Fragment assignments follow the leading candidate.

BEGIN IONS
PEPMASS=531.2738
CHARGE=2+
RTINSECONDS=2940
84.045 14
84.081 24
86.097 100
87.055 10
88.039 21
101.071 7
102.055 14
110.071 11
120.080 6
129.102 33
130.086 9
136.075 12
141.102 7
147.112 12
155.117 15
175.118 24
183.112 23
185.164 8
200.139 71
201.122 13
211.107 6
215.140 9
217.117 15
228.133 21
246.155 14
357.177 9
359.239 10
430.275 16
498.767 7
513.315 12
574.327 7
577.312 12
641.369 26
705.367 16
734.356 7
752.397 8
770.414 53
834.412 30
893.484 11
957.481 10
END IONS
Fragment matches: 86.097 L/I immonium, 200.139 a2+, 770.414 y7-CH4SO+, 834.412 y7+, 641.369 y6-CH4SO+, 175.118 y1+, 228.133 b2+, 430.275 y4+, 705.367 y6+, 84.045 E-H2O immonium, 102.055 E immonium, 246.155 y2+, 577.312 y5+, 513.315 y5-CH4SO+, 359.239 y3+, 87.055 a1+, 357.177 b3+, 101.071 Q immonium, 211.107 b2-NH3+
Suggested sequence: NLEQM[Oxidation]ALAR - 99%
Modifications: oxidation on M5
Monoisotopic mass: 1060.5335 Da
Matched intensity: 63%
Bond coverage: 7 of 8
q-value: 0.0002
Observed mass: 1060.533 Da

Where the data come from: Source species: Mytilus edulis. Conditions of this sample: material: digestive gland mitochondria; extract: phosphoprotein enrichment; treatment: normoxic control. Digestion of the proteins employed trypsin. Spectra were acquired on Q Exactive.